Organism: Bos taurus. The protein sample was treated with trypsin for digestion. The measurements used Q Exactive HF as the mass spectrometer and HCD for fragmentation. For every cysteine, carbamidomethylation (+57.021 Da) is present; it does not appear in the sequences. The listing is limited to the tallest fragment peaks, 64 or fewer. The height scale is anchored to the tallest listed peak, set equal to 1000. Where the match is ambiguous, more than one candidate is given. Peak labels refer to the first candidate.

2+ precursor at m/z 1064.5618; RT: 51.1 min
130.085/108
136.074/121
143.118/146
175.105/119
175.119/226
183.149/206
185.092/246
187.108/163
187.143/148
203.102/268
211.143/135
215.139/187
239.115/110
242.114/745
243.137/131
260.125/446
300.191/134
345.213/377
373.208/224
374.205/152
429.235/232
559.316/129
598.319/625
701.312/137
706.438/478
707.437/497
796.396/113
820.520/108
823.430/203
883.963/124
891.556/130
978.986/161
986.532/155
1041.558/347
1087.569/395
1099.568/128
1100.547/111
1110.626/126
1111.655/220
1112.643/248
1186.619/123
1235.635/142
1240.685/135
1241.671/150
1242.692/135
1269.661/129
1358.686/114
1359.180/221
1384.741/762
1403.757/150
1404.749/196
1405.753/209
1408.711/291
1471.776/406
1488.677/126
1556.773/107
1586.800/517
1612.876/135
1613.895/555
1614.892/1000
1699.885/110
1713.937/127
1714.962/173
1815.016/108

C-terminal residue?
It is arginine (R).

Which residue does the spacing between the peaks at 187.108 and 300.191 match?
The separation is 113.083, consistent with leucine or isoleucine (L/I) at residue mass 113.084.

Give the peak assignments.
y1 at 175.119; b2 at 187.108; b3 at 300.191; internal TVTA at 373.208; b4 at 429.235; y5 at 559.316; b8-H2O at 823.430; y9 at 986.532; b10 at 1041.558; y10 at 1087.569; y12-H2O at 1269.661; y13 at 1384.741; y14 at 1471.776; y15 at 1586.800; y16 at 1699.885

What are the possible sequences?
SVIELDSPTVTAEQVAAIER (confidence 99%)

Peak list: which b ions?
b2, b3, b4 and b10.

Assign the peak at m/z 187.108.
m/z 187.108 is due to b2, that is, the first 2 residues (SV), charge 1+.